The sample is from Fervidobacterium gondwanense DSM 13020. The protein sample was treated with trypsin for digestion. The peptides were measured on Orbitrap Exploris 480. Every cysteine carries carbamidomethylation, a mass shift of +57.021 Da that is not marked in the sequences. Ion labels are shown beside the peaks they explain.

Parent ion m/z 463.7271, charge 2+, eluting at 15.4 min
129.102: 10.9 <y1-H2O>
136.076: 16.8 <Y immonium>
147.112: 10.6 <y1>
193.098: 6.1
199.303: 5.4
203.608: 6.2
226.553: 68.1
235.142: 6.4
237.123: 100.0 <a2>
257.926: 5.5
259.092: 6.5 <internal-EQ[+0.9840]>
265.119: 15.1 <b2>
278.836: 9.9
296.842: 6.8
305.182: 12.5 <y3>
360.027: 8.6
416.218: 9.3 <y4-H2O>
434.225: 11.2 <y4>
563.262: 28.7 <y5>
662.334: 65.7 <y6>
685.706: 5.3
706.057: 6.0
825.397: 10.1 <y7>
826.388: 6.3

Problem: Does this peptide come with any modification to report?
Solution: Yes, namely deamidation on Q5.

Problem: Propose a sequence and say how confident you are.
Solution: TYVEQ[+0.9840]SAK
ID confidence: 99%
Other possibilities: none